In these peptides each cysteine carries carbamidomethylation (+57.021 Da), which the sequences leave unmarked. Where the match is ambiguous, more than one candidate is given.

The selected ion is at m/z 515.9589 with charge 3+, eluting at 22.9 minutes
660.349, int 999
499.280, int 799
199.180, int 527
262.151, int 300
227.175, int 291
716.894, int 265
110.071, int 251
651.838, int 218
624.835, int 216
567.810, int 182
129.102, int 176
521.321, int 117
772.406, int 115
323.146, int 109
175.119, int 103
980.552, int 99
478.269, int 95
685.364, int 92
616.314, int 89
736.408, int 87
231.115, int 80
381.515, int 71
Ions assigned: {"175.119": "y1 +R", "262.151": "y2 +S", "772.406": "y6", "499.280": "y8^2+ +PK", "567.810": "y9^2+ +H", "624.835": "y10^2+ +N", "660.349": "y11^2+ +A", "716.894": "y12^2+ +L", "227.175": "b2 +IL", "616.314": "y10-NH3^2+", "651.838": "y11-NH3^2+", "199.180": "a2", "323.146": "ANH internal", "736.408": "PKPQRE internal", "110.071": "H immonium"}
Proposed peptides: {"ILANHPKPQRESR": "strong", "LLANHPKPQRESR": "very weak"}
These differ only by I and L, which have the same mass.
Mods: none | Molecular formula: C66H112N24O19 | Mass error: +0.8 ppm | Bonds covered: 8 of 12

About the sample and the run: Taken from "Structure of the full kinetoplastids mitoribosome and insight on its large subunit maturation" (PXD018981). The study covers Leishmania tarentolae and Trypanosoma cruzi cruzi. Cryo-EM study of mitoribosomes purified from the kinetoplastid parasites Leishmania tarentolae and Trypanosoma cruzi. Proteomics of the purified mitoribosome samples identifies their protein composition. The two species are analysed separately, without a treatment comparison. Enzyme: trypsin. Acquisition instrument: Q Exactive.